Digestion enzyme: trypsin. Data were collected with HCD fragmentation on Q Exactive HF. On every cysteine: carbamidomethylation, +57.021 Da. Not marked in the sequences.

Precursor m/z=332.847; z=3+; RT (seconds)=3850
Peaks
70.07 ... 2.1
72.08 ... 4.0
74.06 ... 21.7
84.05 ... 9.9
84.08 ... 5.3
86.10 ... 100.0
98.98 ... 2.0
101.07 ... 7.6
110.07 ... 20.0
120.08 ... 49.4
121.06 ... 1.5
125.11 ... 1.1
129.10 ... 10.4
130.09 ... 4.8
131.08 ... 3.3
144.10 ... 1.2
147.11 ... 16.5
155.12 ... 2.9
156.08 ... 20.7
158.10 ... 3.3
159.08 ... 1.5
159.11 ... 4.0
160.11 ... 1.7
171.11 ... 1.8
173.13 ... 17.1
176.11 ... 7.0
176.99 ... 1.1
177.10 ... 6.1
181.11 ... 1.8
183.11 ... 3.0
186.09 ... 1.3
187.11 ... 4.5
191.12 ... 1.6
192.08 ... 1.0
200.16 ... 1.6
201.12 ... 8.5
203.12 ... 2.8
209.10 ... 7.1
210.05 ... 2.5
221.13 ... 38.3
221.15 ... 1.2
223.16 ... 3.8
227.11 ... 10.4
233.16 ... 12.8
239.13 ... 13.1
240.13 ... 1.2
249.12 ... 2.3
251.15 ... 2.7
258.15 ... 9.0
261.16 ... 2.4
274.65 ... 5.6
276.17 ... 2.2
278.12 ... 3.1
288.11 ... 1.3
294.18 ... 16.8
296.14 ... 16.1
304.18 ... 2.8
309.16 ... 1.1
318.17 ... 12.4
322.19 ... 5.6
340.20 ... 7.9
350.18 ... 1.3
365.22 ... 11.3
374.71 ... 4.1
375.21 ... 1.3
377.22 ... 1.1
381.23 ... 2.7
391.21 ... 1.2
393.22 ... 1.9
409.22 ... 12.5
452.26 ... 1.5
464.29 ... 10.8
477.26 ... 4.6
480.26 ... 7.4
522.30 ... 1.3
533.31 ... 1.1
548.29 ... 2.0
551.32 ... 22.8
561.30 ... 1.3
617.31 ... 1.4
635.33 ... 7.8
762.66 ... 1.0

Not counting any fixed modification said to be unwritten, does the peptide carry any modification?
Modifications to report: none.

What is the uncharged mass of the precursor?
The neutral mass is 995.519 Da, from (m/z − 1.00728) × 3.

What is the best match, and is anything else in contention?
TFLSAHIAH
Estimated probability: 99%

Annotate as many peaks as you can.
a1 = 74.06, imm L/I = 86.10, imm H = 110.07, imm F = 120.08, internal-SA-CO = 131.08, y1 = 156.08, internal-SA = 159.08, internal-LS-CO = 173.13, internal-LS-H2O = 183.11, internal-LS = 201.12, y2-H2O = 209.10, a2 = 221.13, internal-HI-CO = 223.16, y2 = 227.11, internal-FL-CO = 233.16, y4++ = 239.13, b2 = 249.12, internal-HI = 251.15, internal-FL = 261.16, y5++ = 274.65, internal-SAH-H2O = 278.12, internal-SAH = 296.14, y6-H2O++ = 309.16, y6++ = 318.17, y3-H2O = 322.19, y3 = 340.20, y7++ = 374.71, internal-LSAH = 409.22, y4 = 477.26, y5 = 548.29, y6 = 635.33

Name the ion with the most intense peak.
It is imm L/I at m/z 86.10: the immonium ion of leucine or isoleucine.